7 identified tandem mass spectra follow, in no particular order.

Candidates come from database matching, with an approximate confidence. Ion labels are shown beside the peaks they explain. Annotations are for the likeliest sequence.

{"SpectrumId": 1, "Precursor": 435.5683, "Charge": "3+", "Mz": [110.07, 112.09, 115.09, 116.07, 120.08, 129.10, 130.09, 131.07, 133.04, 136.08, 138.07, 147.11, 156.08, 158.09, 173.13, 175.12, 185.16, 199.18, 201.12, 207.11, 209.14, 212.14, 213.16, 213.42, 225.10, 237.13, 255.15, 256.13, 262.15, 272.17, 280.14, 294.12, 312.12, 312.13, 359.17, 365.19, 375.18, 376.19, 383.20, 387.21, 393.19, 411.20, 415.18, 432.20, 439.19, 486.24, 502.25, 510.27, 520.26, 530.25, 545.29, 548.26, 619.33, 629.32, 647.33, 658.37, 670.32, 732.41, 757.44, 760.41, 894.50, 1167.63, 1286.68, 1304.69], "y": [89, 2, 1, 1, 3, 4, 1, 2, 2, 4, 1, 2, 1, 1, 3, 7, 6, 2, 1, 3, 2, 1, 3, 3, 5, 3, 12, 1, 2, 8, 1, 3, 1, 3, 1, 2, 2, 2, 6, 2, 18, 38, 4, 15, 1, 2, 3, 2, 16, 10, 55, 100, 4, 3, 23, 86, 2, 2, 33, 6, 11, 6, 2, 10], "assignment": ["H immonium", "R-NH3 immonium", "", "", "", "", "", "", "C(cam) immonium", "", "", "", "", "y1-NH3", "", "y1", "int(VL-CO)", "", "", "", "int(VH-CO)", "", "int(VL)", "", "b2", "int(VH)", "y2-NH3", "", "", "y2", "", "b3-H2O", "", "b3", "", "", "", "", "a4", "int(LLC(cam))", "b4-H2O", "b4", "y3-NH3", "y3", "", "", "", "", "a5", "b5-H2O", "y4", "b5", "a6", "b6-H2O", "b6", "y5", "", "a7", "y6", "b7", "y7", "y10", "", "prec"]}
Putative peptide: HSSVHVLLC(cam)PR (99%)
Monoisotopic mass: 1303.6819 Da
Matched intensity: 91%

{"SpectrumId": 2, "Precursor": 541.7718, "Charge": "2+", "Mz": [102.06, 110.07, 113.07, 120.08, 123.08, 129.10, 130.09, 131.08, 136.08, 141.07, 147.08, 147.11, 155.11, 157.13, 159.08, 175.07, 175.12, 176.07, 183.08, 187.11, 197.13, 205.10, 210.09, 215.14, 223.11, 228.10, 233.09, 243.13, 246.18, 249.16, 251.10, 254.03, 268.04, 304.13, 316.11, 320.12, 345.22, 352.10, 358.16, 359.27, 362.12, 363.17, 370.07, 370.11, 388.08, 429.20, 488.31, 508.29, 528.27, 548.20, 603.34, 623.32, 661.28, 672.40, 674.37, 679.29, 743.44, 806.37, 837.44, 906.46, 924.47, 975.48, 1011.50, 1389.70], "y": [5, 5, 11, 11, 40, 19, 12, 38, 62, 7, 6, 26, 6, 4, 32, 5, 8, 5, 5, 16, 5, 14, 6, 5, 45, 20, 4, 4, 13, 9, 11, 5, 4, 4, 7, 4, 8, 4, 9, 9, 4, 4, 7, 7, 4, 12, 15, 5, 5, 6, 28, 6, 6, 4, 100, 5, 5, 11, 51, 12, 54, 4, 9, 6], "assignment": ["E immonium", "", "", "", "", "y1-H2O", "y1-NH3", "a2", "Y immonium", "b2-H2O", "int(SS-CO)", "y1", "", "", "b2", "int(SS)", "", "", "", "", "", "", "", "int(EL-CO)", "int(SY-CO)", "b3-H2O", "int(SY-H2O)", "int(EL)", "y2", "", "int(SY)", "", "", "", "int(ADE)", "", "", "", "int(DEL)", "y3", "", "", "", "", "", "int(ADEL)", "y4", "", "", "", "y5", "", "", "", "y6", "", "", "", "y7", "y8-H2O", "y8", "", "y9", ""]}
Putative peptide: ASSYADELVK (99%)
Monoisotopic mass: 1081.5292 Da
Matched intensity: 70%

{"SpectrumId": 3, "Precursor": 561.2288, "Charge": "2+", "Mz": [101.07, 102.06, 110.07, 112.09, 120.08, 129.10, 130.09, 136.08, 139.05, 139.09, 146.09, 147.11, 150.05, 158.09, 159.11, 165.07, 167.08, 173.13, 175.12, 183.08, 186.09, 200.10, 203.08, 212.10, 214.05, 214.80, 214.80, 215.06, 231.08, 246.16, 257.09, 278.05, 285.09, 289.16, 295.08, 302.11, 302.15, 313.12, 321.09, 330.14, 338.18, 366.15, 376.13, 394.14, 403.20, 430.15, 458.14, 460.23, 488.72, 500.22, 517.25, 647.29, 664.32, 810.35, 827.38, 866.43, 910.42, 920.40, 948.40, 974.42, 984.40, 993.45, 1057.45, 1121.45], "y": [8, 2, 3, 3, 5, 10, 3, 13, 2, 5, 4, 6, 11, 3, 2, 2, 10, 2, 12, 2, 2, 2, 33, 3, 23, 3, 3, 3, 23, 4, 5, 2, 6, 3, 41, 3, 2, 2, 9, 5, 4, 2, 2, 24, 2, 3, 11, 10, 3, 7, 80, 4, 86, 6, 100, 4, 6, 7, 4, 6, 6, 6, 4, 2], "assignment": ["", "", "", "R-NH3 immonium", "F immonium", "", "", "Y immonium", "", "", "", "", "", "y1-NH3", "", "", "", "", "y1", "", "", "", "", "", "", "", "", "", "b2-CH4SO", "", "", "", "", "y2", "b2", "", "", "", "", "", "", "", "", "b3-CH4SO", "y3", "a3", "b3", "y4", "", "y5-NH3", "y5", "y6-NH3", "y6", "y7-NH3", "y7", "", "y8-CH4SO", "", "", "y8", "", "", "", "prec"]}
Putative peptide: M(ox)M(ox)YFGGNNR (99%)
Monoisotopic mass: 1120.4430 Da
Matched intensity: 66%

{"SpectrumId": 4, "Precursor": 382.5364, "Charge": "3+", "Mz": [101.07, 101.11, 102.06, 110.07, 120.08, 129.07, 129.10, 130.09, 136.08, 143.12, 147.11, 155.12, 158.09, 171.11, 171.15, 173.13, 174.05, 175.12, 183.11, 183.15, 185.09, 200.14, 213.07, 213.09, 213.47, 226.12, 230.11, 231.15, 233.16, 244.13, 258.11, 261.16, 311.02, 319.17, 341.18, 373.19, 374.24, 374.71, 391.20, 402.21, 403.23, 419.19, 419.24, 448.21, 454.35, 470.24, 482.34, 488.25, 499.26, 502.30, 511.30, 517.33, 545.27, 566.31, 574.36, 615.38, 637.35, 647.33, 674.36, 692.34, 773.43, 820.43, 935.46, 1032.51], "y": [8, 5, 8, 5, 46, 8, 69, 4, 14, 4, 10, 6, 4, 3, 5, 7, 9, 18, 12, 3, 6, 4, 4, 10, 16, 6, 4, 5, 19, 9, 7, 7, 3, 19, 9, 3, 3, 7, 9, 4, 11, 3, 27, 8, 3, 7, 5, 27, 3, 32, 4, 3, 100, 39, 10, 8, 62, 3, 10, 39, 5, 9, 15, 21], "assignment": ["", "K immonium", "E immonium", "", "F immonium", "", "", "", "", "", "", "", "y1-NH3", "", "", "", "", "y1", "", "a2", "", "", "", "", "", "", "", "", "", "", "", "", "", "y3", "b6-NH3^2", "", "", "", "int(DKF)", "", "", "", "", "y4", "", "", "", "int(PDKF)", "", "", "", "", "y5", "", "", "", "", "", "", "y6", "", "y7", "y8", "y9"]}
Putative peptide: LPDKFPEGSR (99%)
Monoisotopic mass: 1144.5877 Da
Matched intensity: 40%

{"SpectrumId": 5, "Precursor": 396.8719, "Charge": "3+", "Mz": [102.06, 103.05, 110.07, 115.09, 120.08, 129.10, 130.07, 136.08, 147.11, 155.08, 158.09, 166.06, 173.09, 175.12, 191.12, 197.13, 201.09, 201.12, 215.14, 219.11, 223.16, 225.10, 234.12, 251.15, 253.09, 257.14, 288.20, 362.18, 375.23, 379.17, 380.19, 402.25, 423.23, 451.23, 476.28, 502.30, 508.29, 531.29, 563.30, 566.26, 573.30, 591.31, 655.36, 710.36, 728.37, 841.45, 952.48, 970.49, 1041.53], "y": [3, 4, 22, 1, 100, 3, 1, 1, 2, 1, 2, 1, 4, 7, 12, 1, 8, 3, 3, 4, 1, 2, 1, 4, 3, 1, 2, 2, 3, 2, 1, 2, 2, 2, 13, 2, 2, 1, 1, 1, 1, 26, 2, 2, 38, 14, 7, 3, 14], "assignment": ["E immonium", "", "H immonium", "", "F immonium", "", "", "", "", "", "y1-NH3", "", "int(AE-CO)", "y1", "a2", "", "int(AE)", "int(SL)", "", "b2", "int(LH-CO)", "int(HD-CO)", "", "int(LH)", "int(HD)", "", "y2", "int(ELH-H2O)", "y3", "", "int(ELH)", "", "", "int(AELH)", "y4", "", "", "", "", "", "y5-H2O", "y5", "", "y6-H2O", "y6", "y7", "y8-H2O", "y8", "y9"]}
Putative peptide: FAELHDTSLR (99%)
Monoisotopic mass: 1187.5935 Da
Matched intensity: 89%

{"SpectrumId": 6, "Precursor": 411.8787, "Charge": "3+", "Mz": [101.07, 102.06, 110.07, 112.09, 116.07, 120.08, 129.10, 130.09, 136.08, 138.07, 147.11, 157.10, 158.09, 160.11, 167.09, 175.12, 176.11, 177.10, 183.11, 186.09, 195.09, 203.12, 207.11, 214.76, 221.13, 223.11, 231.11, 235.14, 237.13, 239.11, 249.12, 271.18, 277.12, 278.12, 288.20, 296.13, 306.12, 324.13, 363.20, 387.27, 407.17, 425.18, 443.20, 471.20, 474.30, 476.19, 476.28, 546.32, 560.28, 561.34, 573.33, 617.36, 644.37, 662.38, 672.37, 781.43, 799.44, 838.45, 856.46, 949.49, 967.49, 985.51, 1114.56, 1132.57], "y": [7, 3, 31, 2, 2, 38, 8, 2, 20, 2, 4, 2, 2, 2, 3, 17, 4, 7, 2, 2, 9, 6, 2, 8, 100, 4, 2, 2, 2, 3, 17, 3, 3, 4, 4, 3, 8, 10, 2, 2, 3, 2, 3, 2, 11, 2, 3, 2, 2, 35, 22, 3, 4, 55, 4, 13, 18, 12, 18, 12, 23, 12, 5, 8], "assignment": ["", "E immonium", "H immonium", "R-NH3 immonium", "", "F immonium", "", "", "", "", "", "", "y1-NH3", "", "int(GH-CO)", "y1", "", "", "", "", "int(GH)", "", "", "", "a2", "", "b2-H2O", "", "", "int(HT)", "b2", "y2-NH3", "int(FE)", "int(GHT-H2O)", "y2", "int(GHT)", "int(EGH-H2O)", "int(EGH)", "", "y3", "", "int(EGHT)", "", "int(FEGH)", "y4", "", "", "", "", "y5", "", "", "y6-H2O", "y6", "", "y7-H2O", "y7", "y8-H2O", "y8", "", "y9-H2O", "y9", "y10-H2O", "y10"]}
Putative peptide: TFEGHTSSVLR (99%)
Monoisotopic mass: 1232.6149 Da
Matched intensity: 77%

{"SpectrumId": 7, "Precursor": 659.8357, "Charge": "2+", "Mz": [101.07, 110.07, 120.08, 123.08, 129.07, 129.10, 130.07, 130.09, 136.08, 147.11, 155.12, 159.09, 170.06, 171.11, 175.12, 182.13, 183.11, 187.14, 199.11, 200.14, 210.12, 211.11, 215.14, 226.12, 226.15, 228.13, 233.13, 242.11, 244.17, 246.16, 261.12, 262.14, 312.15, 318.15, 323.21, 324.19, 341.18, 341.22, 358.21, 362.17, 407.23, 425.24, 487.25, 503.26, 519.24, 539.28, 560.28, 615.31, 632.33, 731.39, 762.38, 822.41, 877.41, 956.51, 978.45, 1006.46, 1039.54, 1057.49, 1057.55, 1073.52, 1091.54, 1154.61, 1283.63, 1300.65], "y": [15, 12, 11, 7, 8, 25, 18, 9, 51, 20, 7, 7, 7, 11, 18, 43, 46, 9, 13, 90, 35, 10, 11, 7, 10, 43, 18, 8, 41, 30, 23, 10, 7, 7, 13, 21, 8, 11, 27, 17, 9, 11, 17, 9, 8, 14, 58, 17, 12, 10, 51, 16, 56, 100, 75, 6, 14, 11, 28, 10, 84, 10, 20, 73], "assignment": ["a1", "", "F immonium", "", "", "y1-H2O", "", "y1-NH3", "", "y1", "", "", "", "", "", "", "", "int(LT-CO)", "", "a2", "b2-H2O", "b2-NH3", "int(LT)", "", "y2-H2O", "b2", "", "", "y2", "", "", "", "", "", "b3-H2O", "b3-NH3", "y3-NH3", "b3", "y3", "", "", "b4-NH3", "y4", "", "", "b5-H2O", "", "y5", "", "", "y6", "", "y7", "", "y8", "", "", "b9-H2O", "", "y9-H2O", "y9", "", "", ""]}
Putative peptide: QVLTDFQENPK (99%)
Monoisotopic mass: 1317.6565 Da
Matched intensity: 50%

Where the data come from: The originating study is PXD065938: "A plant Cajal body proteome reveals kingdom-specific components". Source organism: Nicotiana benthamiana. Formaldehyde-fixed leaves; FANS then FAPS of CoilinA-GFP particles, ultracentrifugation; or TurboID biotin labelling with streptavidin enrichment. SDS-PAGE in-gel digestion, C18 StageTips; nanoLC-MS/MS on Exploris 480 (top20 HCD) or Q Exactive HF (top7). The digestion used trypsin. These are deconvoluted peaks, so an ion of higher charge, the precursor included, can appear at its 1+ m/z.